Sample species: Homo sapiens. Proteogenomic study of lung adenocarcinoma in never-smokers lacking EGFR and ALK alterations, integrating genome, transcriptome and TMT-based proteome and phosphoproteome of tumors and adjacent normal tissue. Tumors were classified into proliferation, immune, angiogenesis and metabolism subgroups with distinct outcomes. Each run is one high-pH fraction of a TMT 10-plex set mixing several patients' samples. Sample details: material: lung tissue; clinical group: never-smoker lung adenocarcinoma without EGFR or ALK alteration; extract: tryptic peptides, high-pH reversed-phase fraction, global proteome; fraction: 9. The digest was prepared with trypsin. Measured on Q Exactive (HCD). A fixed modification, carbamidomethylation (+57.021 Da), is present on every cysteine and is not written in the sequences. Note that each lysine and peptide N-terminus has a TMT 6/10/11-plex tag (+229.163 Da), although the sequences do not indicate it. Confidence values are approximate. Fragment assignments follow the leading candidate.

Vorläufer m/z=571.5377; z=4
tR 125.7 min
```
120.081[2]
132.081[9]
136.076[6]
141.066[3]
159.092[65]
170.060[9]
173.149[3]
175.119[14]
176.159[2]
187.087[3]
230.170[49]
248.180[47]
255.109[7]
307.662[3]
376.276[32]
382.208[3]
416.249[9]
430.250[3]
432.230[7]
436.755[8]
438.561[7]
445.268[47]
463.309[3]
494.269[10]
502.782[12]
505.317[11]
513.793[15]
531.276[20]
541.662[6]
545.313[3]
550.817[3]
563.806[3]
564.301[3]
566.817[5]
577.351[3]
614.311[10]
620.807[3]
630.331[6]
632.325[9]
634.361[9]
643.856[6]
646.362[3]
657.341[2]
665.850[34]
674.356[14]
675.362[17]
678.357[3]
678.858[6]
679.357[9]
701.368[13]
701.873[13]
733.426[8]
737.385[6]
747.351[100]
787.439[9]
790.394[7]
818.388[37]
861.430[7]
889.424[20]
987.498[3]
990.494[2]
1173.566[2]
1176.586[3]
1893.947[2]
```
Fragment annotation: y1+ (376.276), y2+ (505.317), y3+ (634.361), y4+ (733.426), y5++ (445.268), y6++ (502.782), b1+ (416.249), b2+ (531.276), b3+ (632.325), b4+ (747.351), b5+ (818.388), b6+ (889.424), y5-NH3++ (436.755), y6-NH3++ (494.269), b3-H2O+ (614.311), a5+ (790.394), a6+ (861.430), imm. W (159.092), whole tag (230.170)
Suggested sequence: WDTDAAWGM[Oxidation]DRVEEK
Match confidence: fairly high, 90%
Modifications: oxidation on M9
Formula: C94[13C]8H153N23[15N]2O32S
Monoisotopic mass: 2282.1043 Da
Intensity explained: 59%
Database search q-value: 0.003
Taxon: Homo sapiens
Observed mass: 2282.122 Da